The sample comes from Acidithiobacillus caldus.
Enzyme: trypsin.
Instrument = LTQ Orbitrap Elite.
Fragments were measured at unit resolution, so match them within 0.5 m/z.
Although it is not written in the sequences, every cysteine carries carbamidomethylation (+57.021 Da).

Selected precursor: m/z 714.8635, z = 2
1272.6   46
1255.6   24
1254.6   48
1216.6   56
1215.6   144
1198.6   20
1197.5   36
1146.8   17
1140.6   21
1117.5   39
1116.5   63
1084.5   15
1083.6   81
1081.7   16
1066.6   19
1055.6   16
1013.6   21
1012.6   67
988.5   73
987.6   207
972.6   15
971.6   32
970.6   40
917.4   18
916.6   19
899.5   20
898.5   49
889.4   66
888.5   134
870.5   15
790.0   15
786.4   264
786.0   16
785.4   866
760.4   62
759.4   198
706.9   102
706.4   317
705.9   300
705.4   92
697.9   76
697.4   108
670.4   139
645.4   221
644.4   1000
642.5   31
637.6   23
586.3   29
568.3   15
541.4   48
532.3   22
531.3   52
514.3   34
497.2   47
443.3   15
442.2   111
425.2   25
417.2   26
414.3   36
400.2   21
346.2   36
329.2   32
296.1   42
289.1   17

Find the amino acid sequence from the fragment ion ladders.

Neutral precursor mass: 1427.712 Da, from m/z 714.8635 at charge 2+.

The y series goes from the C-terminus, and its starting value is water plus a proton (19.018):
y ion 346.2: +327.2 = a gap that this step does not resolve
y ion 417.2: +71.0 = A
y ion 531.3: +114.1 = N
y ion 644.4: +113.1 = L/I
y ion 759.4: +115.0 = D
y ion 888.5: +129.1 = E
y ion 987.6: +99.1 = V
y ion 1116.5: +128.9 = E
y ion 1215.6: +99.1 = V
End of the y ladder to MH+: 213.1 = possibly G + R, or N + V

We read the b series from the N-terminus, starting from a proton (1.007):
b ion 442.2: +441.2 = a gap that this step does not resolve
b ion 541.4: +99.2 = V
b ion 670.4: +129.0 = E
b ion 785.4: +115.0 = D
b ion 898.5: +113.1 = L/I
b ion 1012.6: +114.1 = N
b ion 1083.6: +71.0 = A
b ion 1140.6: +57.0 = G
b ion 1254.6: +114.0 = tentatively N, or G + G
How far from the last b ion to MH+ minus water? 156.1 = R

Combined: <213.1>VEVEDLNAG<114.0>R. These steps give only the mass of each gap. Any L could be I.

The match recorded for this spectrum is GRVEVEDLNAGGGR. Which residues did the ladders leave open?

Gap 213.1 -> GR (213.123)
Gap 114.0 -> GG (114.043)
Peptide mass: 1427.712 Da (calculated).

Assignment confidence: very strong
Peaks accounted for:
  296.1 b3-NH3
  329.2 y4-NH3
  346.2 y4
  400.2 y5-NH3
  414.3 a4
  417.2 y5
  425.2 b4-NH3
  442.2 b4
  443.3 b4 isotope
  514.3 y6-NH3
  531.3 y6
  532.3 y6 isotope
  541.4 b5
  642.5 a6
  644.4 y7
  645.4 y7 isotope
  670.4 b6
  705.9 prec-H2O(2+)
  759.4 y8
  760.4 y8 isotope
  785.4 b7
  888.5 y9
  889.4 y9 isotope
  898.5 b8
  899.5 b8 isotope
  970.6 y10-NH3
  987.6 y10
  988.5 y10 isotope
  1012.6 b9
  1013.6 b9 isotope
  1066.6 b10-NH3
  1083.6 b10
  1084.5 b10 isotope
  1116.5 y11
  1117.5 y11 isotope
  1140.6 b11
  1215.6 y12
  1216.6 y12 isotope
  1254.6 b13
  1255.6 b13 isotope